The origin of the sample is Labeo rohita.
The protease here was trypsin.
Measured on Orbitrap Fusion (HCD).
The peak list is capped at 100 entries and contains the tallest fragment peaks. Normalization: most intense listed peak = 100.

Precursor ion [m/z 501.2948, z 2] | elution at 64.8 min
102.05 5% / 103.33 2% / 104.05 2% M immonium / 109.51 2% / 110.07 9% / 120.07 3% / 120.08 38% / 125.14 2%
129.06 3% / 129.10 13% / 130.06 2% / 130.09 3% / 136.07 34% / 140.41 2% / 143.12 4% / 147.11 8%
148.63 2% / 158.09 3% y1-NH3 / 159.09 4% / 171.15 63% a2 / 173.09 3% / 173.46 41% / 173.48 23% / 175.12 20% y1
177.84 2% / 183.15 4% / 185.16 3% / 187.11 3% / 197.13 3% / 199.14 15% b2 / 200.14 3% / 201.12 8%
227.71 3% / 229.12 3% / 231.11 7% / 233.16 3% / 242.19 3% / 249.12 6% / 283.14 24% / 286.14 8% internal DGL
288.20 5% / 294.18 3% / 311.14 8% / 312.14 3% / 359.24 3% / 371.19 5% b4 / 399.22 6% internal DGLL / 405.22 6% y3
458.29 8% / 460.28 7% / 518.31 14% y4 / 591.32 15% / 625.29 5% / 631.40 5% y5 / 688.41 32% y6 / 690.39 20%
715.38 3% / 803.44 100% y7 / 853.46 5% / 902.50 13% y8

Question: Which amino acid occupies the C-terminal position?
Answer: R, that is, arginine.

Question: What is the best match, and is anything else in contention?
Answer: VVDGLLVMR (99%)

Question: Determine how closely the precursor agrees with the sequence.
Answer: The mass error is +1.1 ppm, as the calculated m/z is 501.2942.